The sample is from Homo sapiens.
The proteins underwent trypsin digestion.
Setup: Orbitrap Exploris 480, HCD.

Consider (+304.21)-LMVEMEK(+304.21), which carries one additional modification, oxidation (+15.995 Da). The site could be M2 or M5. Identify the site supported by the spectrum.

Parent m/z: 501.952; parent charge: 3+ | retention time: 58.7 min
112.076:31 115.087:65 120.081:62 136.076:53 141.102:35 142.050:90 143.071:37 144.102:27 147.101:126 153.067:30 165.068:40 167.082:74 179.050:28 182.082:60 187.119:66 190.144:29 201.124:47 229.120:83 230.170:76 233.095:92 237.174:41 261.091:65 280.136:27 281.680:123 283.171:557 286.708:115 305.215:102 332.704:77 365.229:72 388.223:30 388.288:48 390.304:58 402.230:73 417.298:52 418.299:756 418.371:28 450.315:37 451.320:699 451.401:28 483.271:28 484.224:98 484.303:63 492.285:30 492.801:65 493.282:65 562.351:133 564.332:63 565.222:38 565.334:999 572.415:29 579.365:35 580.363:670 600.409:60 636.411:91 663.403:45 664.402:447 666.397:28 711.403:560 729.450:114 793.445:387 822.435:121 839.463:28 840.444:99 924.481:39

A modification at M2 accounts for b2 at 565.334, b3 at 664.402 and y3 at 711.403, whereas one at M5 does not. The modification sits at M2, so the peptide is (+304.21)-LM(+15.99)VEMEK(+304.21).

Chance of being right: 0.99
Identified fragments:
ion	m/z
b2	565.334
b1	418.299
y1	451.320
y2	580.363
y3	711.403
b3	664.402
b4	793.445
y2-H2O	562.351
y2-H2O 2+	281.680
y4-H2O	822.435
b4-CH4SO	729.450
intact tag	305.215
y4	840.444
EM-CO internal	233.095
a3	636.411
VE internal	229.120
EM internal	261.091
b3-CH4SO	600.409
a1	390.304
VE-CO internal	201.124
b5	924.481